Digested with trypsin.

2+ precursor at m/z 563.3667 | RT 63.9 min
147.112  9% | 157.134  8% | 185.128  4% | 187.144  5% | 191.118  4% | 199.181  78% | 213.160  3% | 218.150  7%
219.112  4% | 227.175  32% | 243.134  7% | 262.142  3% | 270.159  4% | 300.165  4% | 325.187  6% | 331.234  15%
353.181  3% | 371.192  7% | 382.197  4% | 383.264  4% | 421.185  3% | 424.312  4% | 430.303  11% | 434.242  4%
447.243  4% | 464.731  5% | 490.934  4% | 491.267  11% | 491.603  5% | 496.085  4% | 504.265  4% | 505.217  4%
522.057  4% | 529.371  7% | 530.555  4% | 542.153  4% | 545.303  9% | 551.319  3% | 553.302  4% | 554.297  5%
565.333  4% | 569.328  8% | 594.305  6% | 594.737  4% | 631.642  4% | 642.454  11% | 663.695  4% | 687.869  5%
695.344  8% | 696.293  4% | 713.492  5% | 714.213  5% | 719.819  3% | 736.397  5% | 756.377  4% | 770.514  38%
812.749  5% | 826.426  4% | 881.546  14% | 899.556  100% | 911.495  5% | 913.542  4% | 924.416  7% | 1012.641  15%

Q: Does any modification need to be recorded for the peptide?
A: No reportable modification.

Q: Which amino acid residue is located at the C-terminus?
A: Lysine, i.e. K.

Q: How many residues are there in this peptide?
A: Length: 11 residues.

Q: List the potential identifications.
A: {"LLEGALVVLAK": "99%"}

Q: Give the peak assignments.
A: 147.112 y1, 157.134 int(AL-CO), 185.128 int(AL), 199.181 a2, 213.160 int(LV), 218.150 y2, 227.175 b2, 243.134 int(LE), 331.234 y3, 371.192 int(LEGA), 383.264 int(ALVV), 430.303 y4, 529.371 y5, 642.454 y6, 713.492 y7, 770.514 y8, 881.546 y9-H2O, 899.556 y9, 1012.641 y10

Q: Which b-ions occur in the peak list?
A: b2.

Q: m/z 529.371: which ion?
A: Ion: y5. m/z: 529.371. Corresponds to the last 5 residues (VVLAK), charge 1+.